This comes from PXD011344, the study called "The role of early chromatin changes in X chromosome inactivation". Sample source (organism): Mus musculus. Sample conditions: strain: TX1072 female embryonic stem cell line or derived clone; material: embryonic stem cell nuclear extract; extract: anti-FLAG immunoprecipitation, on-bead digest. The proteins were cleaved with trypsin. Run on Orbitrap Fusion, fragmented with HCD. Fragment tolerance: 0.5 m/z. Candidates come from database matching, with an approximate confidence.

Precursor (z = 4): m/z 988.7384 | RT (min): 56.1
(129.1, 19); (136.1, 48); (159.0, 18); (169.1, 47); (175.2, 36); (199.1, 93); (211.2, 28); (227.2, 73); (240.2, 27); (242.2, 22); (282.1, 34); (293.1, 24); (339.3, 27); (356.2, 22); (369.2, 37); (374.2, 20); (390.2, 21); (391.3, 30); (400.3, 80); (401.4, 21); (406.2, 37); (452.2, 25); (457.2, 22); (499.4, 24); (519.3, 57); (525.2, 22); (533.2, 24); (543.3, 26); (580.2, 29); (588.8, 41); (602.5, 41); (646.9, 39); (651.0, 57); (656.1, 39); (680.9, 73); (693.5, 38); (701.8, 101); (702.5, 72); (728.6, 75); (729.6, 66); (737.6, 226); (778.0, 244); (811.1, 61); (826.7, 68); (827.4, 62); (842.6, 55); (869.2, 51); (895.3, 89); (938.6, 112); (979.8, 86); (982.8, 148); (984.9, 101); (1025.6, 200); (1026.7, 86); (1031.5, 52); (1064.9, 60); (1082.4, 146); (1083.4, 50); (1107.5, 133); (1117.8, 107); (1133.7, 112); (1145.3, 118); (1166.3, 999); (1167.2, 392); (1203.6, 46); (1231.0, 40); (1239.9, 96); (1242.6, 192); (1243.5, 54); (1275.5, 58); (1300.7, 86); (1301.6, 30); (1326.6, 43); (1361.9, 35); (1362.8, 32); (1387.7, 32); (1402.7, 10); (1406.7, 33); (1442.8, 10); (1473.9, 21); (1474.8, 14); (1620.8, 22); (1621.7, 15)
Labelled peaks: 1166.3 (y23++), 778.0 (y23+++), 737.6 (b12++), 1025.6 (y20++), 1242.6 (y34+++), 1082.4 (y21++ or b19++), 1107.5 (y31+++), 1145.3 (y32+++ or b9+), 938.6 (y18++), 1117.8 (y22++), 701.8 (b11++), 1239.9 (y24++), 199.1 (a2+), 895.3 (b15++ or y17++), 1300.7 (y12+), 400.3 (y3+), 227.2 (b2+), 811.1 (b13++), 651.0 (y12++), 519.3 (b4+), 136.1 (imm Y), 1203.6 (y11+), 1387.7 (y13+), 1301.6 (y12+ M+1), 499.4 (y4+), 1620.8 (b13+), 390.2 (b3+), 401.4 (y3+ M+1), 129.1 (y1-H2O+), 1621.7 (b13+ M+1), 1402.7 (b11+)
Ranked matches:
1) LLYEIQNRDEQAFPALSSSSVSQSPSQNSNACVPRK selected as M+1	leaning
2) LLYEIQNRDEQAFPALSSSSVSQ[Deamidated]SPSQNSNACVPRK	doubtful
Either deamidation, or the instrument picked a heavier isotope.
Protein's organism: Mus musculus